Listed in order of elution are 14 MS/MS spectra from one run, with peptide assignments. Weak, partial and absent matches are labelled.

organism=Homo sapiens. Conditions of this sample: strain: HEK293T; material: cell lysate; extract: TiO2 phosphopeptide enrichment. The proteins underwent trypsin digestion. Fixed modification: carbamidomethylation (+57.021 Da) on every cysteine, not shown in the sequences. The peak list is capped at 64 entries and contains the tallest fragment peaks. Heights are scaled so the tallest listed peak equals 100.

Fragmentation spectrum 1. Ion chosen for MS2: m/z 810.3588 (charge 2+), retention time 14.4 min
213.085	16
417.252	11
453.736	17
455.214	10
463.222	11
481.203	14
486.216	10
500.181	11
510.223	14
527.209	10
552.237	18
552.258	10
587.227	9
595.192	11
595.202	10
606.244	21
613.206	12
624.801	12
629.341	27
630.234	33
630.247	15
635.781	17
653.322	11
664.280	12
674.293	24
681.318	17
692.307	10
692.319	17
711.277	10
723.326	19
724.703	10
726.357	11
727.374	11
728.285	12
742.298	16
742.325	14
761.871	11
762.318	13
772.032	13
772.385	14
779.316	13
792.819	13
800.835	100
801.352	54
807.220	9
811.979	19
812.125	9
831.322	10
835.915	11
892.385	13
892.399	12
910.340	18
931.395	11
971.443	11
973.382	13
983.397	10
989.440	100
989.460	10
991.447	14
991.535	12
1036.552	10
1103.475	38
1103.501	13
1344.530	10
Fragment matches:
  417.252 y3
  527.209 b6
  606.244 b7-H2O
  629.341 y5
  681.318 y13++
  723.326 b8
  728.285 b14-H2O++
  801.352 parent-H2O++
  973.382 b10-H2O
Proposed sequence: EEGGPGPVST(ph)PDNRK
Confidence: 60%
Lower-ranked matches: EEGGPGPVS(ph)TPDNRK (prob. 30%)

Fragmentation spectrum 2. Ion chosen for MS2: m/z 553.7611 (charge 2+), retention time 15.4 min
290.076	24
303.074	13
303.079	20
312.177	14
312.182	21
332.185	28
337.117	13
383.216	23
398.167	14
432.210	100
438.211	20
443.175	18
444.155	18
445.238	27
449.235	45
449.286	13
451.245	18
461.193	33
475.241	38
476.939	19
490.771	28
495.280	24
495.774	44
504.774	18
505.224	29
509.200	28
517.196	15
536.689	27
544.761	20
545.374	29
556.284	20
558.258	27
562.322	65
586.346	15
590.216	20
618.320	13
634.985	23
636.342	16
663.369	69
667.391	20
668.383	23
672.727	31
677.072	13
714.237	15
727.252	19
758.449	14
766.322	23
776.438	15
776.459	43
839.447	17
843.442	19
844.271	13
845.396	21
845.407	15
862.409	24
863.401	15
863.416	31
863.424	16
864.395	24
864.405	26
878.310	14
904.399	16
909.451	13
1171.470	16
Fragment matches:
  303.074 a2
  312.177 y2
  332.185 y5++
  432.210 y3-NH3
  444.155 b3
  449.235 y3
  504.774 parent-H3PO4++
  544.761 parent-H2O++
  562.322 y4
  663.369 y5
  758.449 y6-H2O
  776.459 y6
Proposed sequence: SY(ph)LTIHHR
Confidence: 50%
Lower-ranked matches: S(ph)YLTIHHR (prob. 45%)

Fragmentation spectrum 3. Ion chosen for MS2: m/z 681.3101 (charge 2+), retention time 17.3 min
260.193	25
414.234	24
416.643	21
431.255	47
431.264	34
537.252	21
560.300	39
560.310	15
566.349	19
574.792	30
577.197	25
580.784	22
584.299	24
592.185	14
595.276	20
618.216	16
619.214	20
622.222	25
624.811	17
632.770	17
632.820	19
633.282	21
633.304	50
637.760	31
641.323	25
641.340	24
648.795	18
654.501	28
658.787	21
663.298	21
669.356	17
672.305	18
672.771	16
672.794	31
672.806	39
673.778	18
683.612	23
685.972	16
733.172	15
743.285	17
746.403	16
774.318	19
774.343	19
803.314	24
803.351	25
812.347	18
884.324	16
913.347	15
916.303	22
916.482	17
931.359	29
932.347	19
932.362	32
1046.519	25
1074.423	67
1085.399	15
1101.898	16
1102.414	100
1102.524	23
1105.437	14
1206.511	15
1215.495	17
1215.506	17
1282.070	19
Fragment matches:
  260.193 y2
  414.234 y4-NH3
  431.264 y4
  560.300 y5
  672.305 parent-H2O++
  672.794 parent-NH3++
  746.403 y7
  913.347 b7-H2O
  931.359 b7
  932.362 b7 isotope
  1074.423 a9
  1085.399 b9-NH3
  1102.414 b9
  1215.506 b10
Proposed sequence: RSY(ph)ESVEGNIK
Confidence: 90%
Lower-ranked matches: RS(ph)YESVEGNIK (prob. 10%)
PTMs: phosphorylation on Y3; Intensity explained: 30%

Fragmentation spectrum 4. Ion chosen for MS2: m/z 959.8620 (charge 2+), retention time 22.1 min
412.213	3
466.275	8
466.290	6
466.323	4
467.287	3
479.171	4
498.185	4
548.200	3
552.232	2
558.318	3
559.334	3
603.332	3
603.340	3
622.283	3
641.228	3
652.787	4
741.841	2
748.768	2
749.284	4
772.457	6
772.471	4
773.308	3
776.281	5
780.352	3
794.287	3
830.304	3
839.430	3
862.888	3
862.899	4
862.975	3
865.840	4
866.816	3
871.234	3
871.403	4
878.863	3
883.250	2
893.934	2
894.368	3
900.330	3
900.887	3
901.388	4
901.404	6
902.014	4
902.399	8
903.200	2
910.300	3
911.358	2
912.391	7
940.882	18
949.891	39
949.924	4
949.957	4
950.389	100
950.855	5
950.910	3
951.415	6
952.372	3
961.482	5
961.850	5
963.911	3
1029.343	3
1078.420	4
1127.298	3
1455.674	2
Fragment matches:
  466.275 y4
  552.232 b5
  603.340 y5
  748.768 y10++
  830.304 y11++
  910.300 b7
  950.855 parent-H2O++
Proposed sequence: STAYEDY(ph)YY(ph)HPPPR
Confidence: 50%
Lower-ranked matches: STAYEDY(ph)Y(ph)YHPPPR (prob. 35%)

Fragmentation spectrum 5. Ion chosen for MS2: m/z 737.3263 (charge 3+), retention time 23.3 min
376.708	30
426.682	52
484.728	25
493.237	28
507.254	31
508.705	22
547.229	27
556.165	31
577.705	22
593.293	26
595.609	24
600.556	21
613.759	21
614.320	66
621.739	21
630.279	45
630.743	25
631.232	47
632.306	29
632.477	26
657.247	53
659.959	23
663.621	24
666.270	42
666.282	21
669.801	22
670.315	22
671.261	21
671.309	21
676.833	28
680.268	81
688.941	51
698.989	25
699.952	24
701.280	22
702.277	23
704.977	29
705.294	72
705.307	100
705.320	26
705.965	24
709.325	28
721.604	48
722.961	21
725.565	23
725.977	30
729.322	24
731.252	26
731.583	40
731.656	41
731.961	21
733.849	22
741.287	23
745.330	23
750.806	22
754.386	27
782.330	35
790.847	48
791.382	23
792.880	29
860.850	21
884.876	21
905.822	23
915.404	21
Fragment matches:
  376.708 b7-H3PO4++
  484.728 y9-NH3++
  493.237 y9++
  547.229 b9-NH3++
  630.279 y6
  669.801 b11++
  729.322 y13++
  731.656 parent-NH3+++
  782.330 b13-NH3++
  790.847 b13++
Proposed sequence: KPMKTS(ph)PEMDIQNPDDGAR
Confidence: 80%
Lower-ranked matches: KPMKT(ph)SPEMDIQNPDDGAR (prob. 10%)

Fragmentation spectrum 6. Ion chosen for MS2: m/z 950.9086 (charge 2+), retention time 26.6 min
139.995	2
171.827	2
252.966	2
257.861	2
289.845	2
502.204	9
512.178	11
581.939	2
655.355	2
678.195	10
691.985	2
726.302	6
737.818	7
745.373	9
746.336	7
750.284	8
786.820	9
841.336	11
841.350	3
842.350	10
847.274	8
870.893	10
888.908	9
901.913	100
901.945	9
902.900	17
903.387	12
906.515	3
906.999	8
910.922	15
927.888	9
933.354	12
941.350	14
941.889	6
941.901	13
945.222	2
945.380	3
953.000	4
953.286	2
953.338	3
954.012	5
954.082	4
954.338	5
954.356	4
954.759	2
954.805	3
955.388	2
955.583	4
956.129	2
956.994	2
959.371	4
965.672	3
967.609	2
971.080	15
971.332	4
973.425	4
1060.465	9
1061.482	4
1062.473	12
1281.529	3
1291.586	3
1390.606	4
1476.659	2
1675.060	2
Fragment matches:
  512.178 b4
  841.350 b7
  901.913 parent-H3PO4++
  941.901 parent-H2O++
  973.425 y8
  1060.465 y9
  1476.659 y13
Proposed sequence: RTS(ph)STLDSEGTFNSYR
Confidence: 45%
Lower-ranked matches: RT(ph)SSTLDSEGTFNSYR (prob. 30%); RTSS(ph)TLDSEGTFNSYR (prob. 10%)

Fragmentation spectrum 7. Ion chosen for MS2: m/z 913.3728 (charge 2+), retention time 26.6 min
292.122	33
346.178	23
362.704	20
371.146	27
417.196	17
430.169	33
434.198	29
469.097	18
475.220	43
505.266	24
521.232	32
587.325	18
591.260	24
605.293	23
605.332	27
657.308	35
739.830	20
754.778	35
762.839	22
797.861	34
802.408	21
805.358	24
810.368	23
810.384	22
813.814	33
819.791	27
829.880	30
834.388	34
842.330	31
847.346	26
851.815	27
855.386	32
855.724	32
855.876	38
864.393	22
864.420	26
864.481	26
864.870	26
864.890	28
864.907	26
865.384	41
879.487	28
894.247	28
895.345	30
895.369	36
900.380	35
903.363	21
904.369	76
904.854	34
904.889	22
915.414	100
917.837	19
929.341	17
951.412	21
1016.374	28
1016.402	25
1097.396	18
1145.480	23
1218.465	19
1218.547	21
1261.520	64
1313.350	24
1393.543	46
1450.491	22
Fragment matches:
  346.178 y3
  434.198 b5
  475.220 y4
  521.232 b6
  813.814 y14++
  842.330 y15++
  904.369 parent-H2O++
  904.854 parent-NH3++
  929.341 y7
  1016.374 y8
  1218.465 y10
Proposed sequence: AAGFSSSTTSTS(ph)WEGNR
Confidence: 55%
Lower-ranked matches: AAGFSSSTTST(ph)SWEGNR (prob. 40%); AAGFSSSTTS(ph)TSWEGNR (prob. 5%)

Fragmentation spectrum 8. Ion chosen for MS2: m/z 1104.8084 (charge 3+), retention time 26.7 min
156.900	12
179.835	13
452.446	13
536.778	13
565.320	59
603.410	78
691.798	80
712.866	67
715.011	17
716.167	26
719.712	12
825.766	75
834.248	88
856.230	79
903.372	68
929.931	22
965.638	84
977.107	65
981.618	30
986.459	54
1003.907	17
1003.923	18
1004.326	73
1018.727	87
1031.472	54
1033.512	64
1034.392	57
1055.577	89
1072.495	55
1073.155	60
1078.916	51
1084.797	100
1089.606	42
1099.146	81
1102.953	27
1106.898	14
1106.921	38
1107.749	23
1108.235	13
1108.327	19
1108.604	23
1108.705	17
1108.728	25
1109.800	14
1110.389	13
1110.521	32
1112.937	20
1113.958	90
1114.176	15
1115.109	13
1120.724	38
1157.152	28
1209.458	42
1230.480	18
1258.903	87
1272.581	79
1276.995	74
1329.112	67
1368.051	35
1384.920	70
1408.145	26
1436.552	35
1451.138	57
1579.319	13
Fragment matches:
  929.931 y17++
  1003.907 b18++
  1034.392 b9
  1072.495 y10
  1272.581 y23++
  1329.112 y24++
  1408.145 y26++
  1436.552 b13-H2O
Proposed sequence: T(ph)NSDSALHQSTMTPTQPESFSSGSQDVHQK
Confidence: 50%
Lower-ranked matches: TNS(ph)DSALHQSTMTPTQPESFSSGSQDVHQK (prob. 10%)

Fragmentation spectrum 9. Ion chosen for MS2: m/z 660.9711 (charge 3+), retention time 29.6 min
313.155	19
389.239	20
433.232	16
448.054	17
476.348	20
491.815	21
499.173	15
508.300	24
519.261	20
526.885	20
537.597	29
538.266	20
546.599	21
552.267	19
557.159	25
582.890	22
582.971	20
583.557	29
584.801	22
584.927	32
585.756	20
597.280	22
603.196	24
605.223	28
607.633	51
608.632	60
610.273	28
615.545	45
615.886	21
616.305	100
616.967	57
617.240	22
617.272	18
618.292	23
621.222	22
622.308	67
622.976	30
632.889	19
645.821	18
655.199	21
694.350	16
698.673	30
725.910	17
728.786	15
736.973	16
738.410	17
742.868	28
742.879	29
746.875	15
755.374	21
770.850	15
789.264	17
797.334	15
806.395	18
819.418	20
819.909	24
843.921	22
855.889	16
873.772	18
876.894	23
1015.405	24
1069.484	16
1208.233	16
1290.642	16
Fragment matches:
  389.239 y3
  610.273 b11-H3PO4++
  645.821 y10++
  694.350 y11++
  742.868 y12++
  876.894 y14++
  1290.642 y10
Proposed sequence: EVTS(ph)PPPEEDRFQELK
Confidence: 75%
Lower-ranked matches: EVT(ph)SPPPEEDRFQELK (prob. 10%)

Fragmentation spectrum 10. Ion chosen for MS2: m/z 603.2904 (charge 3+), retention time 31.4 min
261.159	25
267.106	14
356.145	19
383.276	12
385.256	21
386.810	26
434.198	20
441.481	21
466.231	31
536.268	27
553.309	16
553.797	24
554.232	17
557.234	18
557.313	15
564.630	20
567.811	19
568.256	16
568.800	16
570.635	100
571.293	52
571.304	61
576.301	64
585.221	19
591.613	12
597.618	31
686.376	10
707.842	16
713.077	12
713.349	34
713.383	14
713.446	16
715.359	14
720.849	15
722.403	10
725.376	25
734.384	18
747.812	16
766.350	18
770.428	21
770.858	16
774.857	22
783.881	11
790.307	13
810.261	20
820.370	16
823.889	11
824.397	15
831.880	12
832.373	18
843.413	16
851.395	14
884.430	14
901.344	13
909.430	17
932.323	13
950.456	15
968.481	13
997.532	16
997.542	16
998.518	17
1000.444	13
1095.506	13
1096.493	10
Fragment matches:
  261.159 y2
  383.276 b3
  434.198 b7++
  570.635 parent-H3PO4+++
  576.301 y5
  597.618 parent-NH3+++
  686.376 b6
  707.842 b12-H2O++
  713.349 y6
  720.849 y13-H3PO4++
  725.376 b13-H3PO4++
  824.397 y7-H2O
  997.532 b9-H3PO4
  1095.506 b9
Proposed sequence: LRLSTDT(ph)VEHSLDNK
Confidence: 45%
Lower-ranked matches: LRLS(ph)TDTVEHSLDNK (prob. 45%); LRLST(ph)DTVEHSLDNK (prob. 10%)

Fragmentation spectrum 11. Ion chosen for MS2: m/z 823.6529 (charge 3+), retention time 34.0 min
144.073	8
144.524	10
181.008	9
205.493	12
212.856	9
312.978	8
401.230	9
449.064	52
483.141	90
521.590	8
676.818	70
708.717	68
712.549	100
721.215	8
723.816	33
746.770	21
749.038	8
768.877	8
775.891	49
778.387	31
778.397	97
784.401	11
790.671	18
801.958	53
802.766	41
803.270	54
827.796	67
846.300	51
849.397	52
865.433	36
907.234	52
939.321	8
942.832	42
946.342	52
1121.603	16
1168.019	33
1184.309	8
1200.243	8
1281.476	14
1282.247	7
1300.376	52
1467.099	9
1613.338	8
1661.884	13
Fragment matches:
  778.397 y7
  802.766 b12++
  803.270 b12++ isotope
  846.300 b13++
  865.433 y8
  946.342 b15++
Proposed sequence: KHSSDDY(ph)YY(ph)GDISSLESSQK
Confidence: 25%
Lower-ranked matches: KHSSDDYY(ph)Y(ph)GDISSLESSQK (prob. 20%); KHSSDDY(ph)Y(ph)YGDISSLESSQK (prob. 15%)

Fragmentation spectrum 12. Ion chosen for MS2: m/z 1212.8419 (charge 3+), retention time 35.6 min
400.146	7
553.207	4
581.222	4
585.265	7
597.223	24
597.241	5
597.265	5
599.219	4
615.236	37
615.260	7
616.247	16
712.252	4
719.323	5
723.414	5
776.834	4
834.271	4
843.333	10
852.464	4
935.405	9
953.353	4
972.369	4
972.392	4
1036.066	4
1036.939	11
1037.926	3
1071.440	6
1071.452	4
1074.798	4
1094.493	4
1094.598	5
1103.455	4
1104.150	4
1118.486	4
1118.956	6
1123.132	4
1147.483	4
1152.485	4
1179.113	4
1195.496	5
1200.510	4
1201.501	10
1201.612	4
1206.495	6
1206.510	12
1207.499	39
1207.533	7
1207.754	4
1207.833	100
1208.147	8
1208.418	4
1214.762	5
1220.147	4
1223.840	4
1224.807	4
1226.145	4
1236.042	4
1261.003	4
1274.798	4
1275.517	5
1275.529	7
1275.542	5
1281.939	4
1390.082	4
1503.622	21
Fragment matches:
  400.146 b5
  597.223 b7-H2O
  615.236 b7
  719.323 y13++
  723.414 y7
  776.834 y14++
  852.464 y8
  1036.939 y20++
  1275.529 y24++
Proposed sequence: (pyro)-QGSGSSQPM(ox)EVQEGYGFGSGDDPY(ph)SSAEPHVSGVK
Confidence: 70%
Lower-ranked matches: (pyro)-QGSGSSQPM(ox)EVQEGYGFGSGDDPYSS(ph)AEPHVSGVK (prob. 10%); (pyro)-QGSGSSQPM(ox)EVQEGYGFGSGDDPYS(ph)SAEPHVSGVK (prob. 10%)

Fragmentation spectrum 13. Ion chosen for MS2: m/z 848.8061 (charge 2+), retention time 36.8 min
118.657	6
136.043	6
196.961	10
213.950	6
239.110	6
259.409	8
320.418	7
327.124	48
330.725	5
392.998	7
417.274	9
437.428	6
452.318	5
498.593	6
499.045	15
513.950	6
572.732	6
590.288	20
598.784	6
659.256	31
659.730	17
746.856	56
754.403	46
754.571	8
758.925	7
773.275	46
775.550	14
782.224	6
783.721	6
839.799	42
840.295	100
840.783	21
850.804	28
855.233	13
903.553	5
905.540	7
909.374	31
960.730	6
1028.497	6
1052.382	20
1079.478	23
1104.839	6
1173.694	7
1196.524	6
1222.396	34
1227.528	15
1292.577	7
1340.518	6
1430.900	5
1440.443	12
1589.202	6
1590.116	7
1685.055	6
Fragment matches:
  773.275 y6
  839.799 parent-H2O++
  840.295 parent-NH3++
  1052.382 b9
  1222.396 y9
Proposed sequence: SSVNSHMT(ph)QS(ph)TDSR
Confidence: 10%
Lower-ranked matches: SSVNSHMT(ph)QST(ph)DSR (prob. 10%); S(ph)SVNS(ph)HMTQSTDSR (prob. 10%); SSVNSHMT(ph)QSTDS(ph)R (prob. 5%)

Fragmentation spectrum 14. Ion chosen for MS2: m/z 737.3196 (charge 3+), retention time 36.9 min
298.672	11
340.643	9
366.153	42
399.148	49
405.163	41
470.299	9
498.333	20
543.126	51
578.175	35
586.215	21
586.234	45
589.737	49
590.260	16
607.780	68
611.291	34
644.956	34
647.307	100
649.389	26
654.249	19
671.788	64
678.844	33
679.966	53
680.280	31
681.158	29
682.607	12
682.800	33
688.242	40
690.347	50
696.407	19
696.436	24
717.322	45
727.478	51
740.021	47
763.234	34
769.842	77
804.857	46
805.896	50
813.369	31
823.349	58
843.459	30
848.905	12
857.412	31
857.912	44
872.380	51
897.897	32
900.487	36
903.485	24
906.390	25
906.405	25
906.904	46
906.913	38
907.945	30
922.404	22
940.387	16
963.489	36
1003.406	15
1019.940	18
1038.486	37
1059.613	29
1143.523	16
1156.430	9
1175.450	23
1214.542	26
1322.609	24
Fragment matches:
  399.148 b4
  405.163 int(SSET)
  611.291 y11++
  654.249 b6-H2O
  679.966 y18+++
  717.322 y13-H2O++
  769.842 y14++
  804.857 y15-NH3++
  813.369 y15++
  823.349 y7
  857.412 y16-H3PO4++
  857.912 y16-H3PO4++ isotope
  897.897 y16-NH3++
  906.405 y16++
  906.904 y16++ isotope
  906.913 y16++ isotope
  922.404 y8
  1175.450 b11
  1322.609 y12
Proposed sequence: GDPEWSSETDALVGSRLS(ph)HS
Confidence: 45%
Lower-ranked matches: GDPEWSSETDALVGS(ph)RLSHS (prob. 30%); GDPEWSSETDALVGSRLSHS(ph) (prob. 15%)